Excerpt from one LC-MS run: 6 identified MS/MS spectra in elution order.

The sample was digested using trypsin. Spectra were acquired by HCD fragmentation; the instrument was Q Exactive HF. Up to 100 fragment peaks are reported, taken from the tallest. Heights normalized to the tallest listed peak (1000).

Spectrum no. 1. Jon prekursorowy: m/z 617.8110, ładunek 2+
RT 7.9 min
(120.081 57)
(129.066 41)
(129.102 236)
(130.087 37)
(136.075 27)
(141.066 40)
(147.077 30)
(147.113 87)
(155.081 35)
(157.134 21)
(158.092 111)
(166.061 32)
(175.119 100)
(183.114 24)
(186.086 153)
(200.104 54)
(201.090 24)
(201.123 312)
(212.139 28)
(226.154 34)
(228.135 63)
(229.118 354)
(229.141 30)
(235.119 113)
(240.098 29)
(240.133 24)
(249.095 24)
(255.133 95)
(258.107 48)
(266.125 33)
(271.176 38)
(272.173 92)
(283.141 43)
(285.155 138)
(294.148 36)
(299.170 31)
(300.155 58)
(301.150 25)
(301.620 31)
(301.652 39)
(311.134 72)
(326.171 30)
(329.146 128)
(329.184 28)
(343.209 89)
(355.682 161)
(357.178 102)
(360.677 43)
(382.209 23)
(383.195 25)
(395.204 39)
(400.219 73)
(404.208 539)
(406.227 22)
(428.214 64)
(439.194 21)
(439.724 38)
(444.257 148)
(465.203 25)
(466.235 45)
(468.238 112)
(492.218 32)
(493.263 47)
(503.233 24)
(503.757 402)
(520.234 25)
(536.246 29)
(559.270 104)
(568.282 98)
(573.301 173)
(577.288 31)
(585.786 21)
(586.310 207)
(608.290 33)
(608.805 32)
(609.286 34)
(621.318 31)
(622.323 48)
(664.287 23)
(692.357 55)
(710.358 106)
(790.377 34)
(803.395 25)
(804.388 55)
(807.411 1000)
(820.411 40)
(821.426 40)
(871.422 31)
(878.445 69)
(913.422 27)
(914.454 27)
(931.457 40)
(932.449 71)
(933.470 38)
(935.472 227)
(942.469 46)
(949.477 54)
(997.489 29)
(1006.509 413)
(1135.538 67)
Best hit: VEAGAPHETAPR
Confidence: high, 99%
Other contenders: none
Fragment annotation:
| m/z | ion |
|---|---|
| 807.41 | y7 |
| 404.21 | y7^2 |
| 1006.51 | y10 |
| 503.76 | y10^2 |
| 229.12 | b2 |
| 201.12 | a2 |
| 935.47 | y9 |
| 573.30 | y5 |
| 355.68 | y6^2 |
| 444.26 | y4 |
| 329.15 | internal-EAGA |
| 235.12 | internal-PH |
| 468.24 | y9^2 |
| 158.09 | y1-NH3 |
| 710.36 | y6 |
| 559.27 | y11-H2O^2 |
| 357.18 | b4 |
| 175.12 | y1 |
| 568.28 | y11^2 |
| 272.17 | y2 |
| 343.21 | y3 |
| 400.22 | a5 |
| 878.45 | y8 |
| 1135.54 | y11 |
| 428.21 | b5 |
| 300.16 | b3 |
| 692.36 | y6-H2O |
| 200.10 | internal-AGA |
| 258.11 | internal-EAG |
| 129.07 | internal-AG |
| 395.20 | y7-H2O^2 |
| 439.72 | y8^2 |
| 790.38 | y7-NH3 |
| 608.81 | prec-H2O^2 |
| 240.10 | internal-EAG-H2O |
| 536.25 | internal-PHETA |
| 329.18 | a4 |
| 439.19 | internal-HETA |

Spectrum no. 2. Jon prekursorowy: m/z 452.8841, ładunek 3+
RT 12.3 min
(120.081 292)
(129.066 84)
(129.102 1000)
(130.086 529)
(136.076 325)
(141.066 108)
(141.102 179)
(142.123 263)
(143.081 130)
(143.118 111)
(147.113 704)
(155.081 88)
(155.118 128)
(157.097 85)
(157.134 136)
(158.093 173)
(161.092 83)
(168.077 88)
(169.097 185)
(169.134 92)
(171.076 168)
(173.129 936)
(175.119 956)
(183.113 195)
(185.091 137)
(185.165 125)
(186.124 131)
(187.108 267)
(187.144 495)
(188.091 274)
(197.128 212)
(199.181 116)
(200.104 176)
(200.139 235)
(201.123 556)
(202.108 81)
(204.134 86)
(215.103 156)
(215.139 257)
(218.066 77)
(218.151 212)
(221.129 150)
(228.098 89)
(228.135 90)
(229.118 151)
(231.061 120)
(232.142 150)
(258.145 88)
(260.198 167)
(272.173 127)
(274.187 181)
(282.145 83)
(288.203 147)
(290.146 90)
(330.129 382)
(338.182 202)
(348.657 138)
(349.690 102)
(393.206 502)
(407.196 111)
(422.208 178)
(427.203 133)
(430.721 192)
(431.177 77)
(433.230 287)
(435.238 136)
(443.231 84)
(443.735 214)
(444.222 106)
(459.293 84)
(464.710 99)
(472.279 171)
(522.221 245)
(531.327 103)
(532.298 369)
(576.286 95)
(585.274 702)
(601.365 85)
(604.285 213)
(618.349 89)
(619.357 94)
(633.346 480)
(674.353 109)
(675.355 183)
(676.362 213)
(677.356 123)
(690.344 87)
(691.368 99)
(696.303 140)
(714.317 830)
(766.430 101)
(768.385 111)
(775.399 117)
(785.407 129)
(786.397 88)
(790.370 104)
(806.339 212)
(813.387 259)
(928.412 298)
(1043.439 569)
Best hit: ITVDDVEGTHDR
Confidence: high, 99%
Other contenders: none
Fragment annotation:
| m/z | ion |
|---|---|
| 175.12 | y1 |
| 714.32 | y6 |
| 585.27 | y5 |
| 1043.44 | y9 |
| 187.14 | a2 |
| 330.13 | internal-VDD |
| 928.41 | y8 |
| 813.39 | y7 |
| 215.14 | b2 |
| 522.22 | y9^2 |
| 197.13 | b2-H2O |
| 158.09 | y1-NH3 |
| 696.30 | y6-H2O |
| 348.66 | y6-H2O^2 |
| 427.20 | y3 |
| 407.20 | y7^2 |
| 464.71 | y8^2 |
| 290.15 | y2 |
| 431.18 | internal-TVDD |

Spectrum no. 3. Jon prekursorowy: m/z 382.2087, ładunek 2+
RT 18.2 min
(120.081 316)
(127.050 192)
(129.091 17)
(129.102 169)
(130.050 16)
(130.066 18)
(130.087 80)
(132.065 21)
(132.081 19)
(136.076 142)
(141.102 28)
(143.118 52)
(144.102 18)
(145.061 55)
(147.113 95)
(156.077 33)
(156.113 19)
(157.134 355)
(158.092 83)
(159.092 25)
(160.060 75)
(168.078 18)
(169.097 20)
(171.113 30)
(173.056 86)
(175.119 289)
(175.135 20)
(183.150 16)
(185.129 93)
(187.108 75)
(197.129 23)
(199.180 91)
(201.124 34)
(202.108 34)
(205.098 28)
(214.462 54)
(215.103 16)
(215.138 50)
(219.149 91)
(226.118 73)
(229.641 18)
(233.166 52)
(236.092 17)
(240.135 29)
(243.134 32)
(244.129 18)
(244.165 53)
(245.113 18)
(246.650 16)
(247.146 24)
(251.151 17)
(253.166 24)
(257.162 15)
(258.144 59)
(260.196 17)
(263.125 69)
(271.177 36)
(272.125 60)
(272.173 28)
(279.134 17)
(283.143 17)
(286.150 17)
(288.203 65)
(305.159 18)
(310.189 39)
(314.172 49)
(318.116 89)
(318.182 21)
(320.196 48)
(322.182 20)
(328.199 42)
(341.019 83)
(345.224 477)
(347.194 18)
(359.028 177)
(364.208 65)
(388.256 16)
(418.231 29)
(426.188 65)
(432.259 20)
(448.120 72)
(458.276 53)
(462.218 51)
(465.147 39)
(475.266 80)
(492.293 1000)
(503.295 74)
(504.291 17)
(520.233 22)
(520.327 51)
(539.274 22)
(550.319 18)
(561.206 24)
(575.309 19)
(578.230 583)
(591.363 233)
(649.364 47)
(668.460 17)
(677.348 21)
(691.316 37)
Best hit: GDVFGLR
Confidence: fairly high, 90%
Other contenders: none
Fragment annotation:
| m/z | ion |
|---|---|
| 492.29 | y4 |
| 345.22 | y3 |
| 120.08 | imm(F) |
| 175.12 | y1 |
| 591.36 | y5 |
| 173.06 | b2 |
| 158.09 | y1-NH3 |
| 475.27 | y4-NH3 |
| 288.20 | y2 |
| 272.13 | b3 |
| 145.06 | a2 |
| 328.20 | y3-NH3 |
| 271.18 | y2-NH3 |
| 318.18 | internal-FGL |
| 244.13 | a3 |
| 246.65 | y4^2 |

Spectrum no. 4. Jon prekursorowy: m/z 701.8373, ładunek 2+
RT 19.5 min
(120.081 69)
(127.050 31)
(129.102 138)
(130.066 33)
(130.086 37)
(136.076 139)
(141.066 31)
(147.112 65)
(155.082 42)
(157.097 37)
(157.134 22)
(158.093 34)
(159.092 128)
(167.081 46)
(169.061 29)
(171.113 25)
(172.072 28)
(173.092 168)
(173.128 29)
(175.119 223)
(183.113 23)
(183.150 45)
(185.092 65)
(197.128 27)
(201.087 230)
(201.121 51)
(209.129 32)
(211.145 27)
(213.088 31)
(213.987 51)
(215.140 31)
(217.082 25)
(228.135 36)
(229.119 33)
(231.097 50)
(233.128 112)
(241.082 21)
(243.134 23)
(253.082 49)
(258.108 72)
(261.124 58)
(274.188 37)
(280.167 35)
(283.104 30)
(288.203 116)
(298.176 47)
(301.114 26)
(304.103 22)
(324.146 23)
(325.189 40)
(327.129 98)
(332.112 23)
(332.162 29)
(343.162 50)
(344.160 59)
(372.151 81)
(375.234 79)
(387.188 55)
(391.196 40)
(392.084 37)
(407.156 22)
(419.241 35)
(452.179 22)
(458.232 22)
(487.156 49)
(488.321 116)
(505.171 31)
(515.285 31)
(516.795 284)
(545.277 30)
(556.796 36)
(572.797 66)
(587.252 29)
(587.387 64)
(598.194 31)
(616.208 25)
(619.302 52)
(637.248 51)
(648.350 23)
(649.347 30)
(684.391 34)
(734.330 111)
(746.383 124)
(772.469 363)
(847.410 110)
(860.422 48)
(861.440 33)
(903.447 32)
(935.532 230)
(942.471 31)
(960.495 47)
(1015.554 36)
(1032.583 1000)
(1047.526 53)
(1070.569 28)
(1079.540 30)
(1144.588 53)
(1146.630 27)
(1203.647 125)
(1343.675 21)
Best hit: EEPSLIDIDSER
Confidence: fairly high, 90%
Other contenders: none
Fragment annotation:
| m/z | ion |
|---|---|
| 175.12 | y1 |
| 734.33 | y6 |
| 847.41 | y7 |
| 572.80 | y10^2 |
| 1144.59 | y10 |
| 1047.53 | y9 |
| 619.30 | y5 |
| 231.10 | a2 |
| 960.50 | y8 |
| 391.20 | y3 |
| 158.09 | y1-NH3 |
| 942.47 | y8-H2O |
| 241.08 | b2-H2O |

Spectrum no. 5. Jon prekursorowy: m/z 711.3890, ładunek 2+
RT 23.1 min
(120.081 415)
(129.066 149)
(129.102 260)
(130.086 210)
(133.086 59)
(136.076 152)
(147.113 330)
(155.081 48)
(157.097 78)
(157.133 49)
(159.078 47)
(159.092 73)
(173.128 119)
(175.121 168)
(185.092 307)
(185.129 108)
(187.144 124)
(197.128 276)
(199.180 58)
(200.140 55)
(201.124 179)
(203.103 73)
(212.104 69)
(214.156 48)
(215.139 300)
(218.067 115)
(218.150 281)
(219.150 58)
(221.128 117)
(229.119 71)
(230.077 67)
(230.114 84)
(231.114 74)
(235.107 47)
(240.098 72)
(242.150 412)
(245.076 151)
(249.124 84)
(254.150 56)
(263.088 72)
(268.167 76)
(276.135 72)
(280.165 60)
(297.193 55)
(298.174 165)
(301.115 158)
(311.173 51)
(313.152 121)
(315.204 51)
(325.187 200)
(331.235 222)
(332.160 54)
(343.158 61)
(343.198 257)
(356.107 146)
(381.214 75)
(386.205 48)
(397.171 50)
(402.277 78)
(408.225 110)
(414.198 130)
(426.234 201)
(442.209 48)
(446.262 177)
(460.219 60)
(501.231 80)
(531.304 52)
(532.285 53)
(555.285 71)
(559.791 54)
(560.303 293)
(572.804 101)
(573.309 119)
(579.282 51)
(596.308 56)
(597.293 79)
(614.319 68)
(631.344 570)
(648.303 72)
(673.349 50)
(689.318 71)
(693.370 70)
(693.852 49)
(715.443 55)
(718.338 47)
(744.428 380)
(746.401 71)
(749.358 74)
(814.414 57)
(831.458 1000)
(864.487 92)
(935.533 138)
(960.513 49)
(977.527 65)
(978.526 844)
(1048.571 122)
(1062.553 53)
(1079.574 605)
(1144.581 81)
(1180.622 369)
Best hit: GALTTFSLANDLAK
Confidence: high, 99%
Other contenders: none
Fragment annotation:
| m/z | ion |
|---|---|
| 831.46 | y8 |
| 978.53 | y9 |
| 1079.57 | y10 |
| 631.34 | y6 |
| 120.08 | imm(F) |
| 242.15 | b3 |
| 744.43 | y7 |
| 1180.62 | y11 |
| 147.11 | y1 |
| 185.09 | internal-TT-H2O |
| 215.14 | internal-LT |
| 560.30 | y5 |
| 218.15 | y2 |
| 197.13 | internal-LT-H2O |
| 129.10 | y1-H2O |
| 343.20 | b4 |
| 331.24 | y3 |
| 130.09 | y1-NH3 |
| 426.23 | b5-H2O |
| 325.19 | b4-H2O |
| 201.12 | y2-NH3 |
| 446.26 | y4 |
| 301.12 | internal-AND |
| 129.07 | b2 |
| 414.20 | internal-LAND |
| 187.14 | internal-LT-CO |
| 573.31 | b6-H2O |
| 221.13 | internal-TF-CO |
| 185.13 | internal-AL |
| 249.12 | internal-TF |
| 231.11 | internal-TF-H2O |
| 203.10 | internal-TT |
| 229.12 | internal-DL |
| 614.32 | y6-NH3 |
| 230.08 | internal-ND |
| 200.14 | y2-H2O |
| 1062.55 | y10-NH3 |
| 315.20 | a4 |
| 157.13 | internal-AL-CO |
| 960.51 | y9-H2O |
| 214.16 | a3 |
| 386.21 | internal-SLAN |
| 235.11 | internal-FS |

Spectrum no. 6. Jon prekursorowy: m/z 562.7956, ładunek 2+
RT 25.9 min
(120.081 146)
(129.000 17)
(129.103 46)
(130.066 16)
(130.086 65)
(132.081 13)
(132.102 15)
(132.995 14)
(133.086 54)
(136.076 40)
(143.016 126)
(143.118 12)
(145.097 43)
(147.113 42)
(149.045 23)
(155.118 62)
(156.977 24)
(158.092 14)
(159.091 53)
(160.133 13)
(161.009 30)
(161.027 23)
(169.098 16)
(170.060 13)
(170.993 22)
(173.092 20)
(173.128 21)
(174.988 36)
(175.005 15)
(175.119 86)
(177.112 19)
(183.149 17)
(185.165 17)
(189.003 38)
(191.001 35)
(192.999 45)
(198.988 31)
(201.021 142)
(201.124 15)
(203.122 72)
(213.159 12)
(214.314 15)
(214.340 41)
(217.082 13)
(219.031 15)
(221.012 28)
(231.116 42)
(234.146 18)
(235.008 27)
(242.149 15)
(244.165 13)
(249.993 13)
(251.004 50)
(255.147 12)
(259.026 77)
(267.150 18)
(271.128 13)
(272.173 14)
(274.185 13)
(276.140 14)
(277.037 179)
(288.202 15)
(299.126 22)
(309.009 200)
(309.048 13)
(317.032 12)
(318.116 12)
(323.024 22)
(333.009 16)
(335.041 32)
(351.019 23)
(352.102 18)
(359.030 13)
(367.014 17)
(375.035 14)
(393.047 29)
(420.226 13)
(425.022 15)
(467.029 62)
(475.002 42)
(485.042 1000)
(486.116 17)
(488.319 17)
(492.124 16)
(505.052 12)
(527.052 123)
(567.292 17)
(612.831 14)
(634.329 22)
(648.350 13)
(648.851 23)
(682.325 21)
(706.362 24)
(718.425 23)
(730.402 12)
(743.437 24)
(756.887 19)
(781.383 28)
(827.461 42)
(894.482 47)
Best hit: VMLVDFWSK
Confidence: fairly high, 90%
Other contenders: none
Fragment annotation:
| m/z | ion |
|---|---|
| 120.08 | imm(F) |
| 203.12 | a2 |
| 130.09 | y1-NH3 |
| 159.09 | imm(W) |
| 894.48 | y7 |
| 129.10 | y1-H2O |
| 147.11 | y1 |
| 231.12 | b2 |
| 781.38 | y6 |
| 682.33 | y5 |
| 234.15 | y2 |
| 567.29 | y4 |
| 420.23 | y3 |